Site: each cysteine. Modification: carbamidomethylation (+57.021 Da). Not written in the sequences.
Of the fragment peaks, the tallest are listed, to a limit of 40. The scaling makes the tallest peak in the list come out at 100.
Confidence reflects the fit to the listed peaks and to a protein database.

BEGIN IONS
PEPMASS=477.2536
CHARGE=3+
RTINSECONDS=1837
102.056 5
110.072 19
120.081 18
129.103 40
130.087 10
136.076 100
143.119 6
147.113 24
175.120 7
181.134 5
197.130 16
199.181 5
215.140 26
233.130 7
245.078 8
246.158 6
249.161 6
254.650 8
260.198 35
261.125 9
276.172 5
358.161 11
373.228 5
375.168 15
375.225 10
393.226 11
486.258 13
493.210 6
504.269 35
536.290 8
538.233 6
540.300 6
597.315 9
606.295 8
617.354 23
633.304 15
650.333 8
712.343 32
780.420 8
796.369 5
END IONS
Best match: KFPYNYIEDLK (0.99)
Modifications: none
Backbone bonds with an ion: 9 of 10
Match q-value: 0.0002
Precursor neutral mass: 1428.739 Da
Order not shown by the fragments: K1-F2
Annotation: 102.06 -> E immonium, 120.08 -> F immonium, 129.10 -> y1-H2O, 130.09 -> y1-NH3, 136.08 -> Y immonium, 147.11 -> y1, 233.13 -> int(PY-CO), 245.08 -> int(ED), 260.20 -> y2, 261.13 -> int(PY), 276.17 -> b2, 358.16 -> int(IED), 373.23 -> b3, 375.17 -> int(PYN), 375.23 -> y3, 486.26 -> y4-H2O, 504.27 -> y4, 536.29 -> b4, 538.23 -> int(PYNY), 617.35 -> y5, 633.30 -> b5-NH3, 650.33 -> b5, 780.42 -> y6, 796.37 -> b6-NH3

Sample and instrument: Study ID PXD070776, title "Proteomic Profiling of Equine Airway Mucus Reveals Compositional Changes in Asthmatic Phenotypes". Origin (species): Equus caballus. Sample conditions: material: airway mucus from bronchoalveolar lavage fluid; extract: Alcian Blue precipitated mucus pellet, FASP tryptic digest. Protease: trypsin. The instrument was Q Exactive HF, and the fragmentation method was HCD.